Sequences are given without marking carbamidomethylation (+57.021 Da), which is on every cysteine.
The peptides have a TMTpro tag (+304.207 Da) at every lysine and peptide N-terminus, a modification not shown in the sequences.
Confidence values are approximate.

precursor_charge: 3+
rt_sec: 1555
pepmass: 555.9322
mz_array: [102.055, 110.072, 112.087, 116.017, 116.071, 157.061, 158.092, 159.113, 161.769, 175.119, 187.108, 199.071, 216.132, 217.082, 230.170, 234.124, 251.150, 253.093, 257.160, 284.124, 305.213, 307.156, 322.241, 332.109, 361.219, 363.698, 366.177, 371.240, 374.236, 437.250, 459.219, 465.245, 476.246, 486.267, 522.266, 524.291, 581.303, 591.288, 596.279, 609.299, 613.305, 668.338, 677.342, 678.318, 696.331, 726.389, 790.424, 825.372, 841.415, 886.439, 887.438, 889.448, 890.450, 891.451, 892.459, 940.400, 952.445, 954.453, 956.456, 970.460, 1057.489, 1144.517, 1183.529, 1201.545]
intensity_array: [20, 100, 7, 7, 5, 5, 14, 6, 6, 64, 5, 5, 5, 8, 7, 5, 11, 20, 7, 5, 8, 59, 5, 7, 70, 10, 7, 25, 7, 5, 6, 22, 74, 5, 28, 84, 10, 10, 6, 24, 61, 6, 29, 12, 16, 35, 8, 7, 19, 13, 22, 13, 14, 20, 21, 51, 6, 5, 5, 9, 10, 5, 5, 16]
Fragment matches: {"175.119": "y1 +R", "361.219": "y3 +SV", "476.246": "y4 +D", "613.305": "y5 +H", "307.156": "y5^2", "726.389": "y6 +L", "363.698": "y6^2", "841.415": "y7 +D", "970.460": "y8 +E", "1057.489": "y9 +S", "1144.517": "y10 +S", "1201.545": "y11 +G", "465.245": "b1 +C", "522.266": "b2 +G", "609.299": "b3 +S", "696.331": "b4 +S", "825.372": "b5 +E", "940.400": "b6 +D", "158.092": "y1-NH3", "257.160": "y2-NH3", "459.219": "y4-NH3", "596.279": "y5-NH3", "952.445": "y8-H2O", "1183.529": "y11-H2O", "591.288": "b3-H2O", "678.318": "b4-H2O", "437.250": "a1", "581.303": "a3", "668.338": "a4", "159.113": "SV-CO internal", "187.108": "SV internal", "199.071": "SE-H2O internal", "217.082": "SE internal", "251.150": "LH internal", "253.093": "HD internal", "332.109": "SED internal", "366.177": "DLH internal", "102.055": "E immonium", "110.072": "H immonium", "112.087": "R-NH3 immonium", "305.213": "whole tag"}
ID: CGSSEDLHDSVR
Confidence: high, 99%
Mods: only the fixed ones
Mass error: -0.1 ppm
From protein: Hepatoma-derived growth factor-related protein 2 (HDGFL2, Q7Z4V5)
Residues: 631-642
Precursor neutral mass: 1664.775 Da
Order not fixed by the main ion series: S10-V11

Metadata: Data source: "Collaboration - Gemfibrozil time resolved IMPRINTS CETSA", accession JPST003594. Taxonomy: Homo sapiens. Recorded for this sample: strain: PC3; fraction: 17. Digestion: trypsin. MS instrument: Q Exactive | fragmentation: HCD.